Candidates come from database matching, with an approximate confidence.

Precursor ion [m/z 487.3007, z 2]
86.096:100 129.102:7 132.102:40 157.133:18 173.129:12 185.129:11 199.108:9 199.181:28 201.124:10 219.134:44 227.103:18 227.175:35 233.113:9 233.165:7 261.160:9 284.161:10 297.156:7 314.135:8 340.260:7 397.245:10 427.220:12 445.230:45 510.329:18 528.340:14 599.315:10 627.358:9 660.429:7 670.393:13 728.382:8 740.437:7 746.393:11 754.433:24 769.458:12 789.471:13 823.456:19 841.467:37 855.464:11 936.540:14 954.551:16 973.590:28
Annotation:
| m/z | ion |
|---|---|
| 132.102 | y1 |
| 219.134 | y2 |
| 660.429 | y6 |
| 789.471 | y7 |
| 185.129 | b2 |
| 201.124 | y2-H2O |
| 157.133 | a2 |
| 973.590 | parent |
| 86.096 | imm. L/I |
Top hit: ALESLIKSL
Conf.: moderate, 80%
Lower-ranked matches: AISIEIKSI (very weak, 15%)

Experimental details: Derived from Homo sapiens. The sample: run type: fraction series; strain: SK-N-MC expressing HLA-A*02:01; material: cells; health: Ewing sarcoma; treatment: untreated; extract: HLA class I peptides (bb7.2 immunoprecipitation); fraction: 3. No enzymatic digestion preceded the measurement of these peptides. The mass spectrometer was Orbitrap Fusion.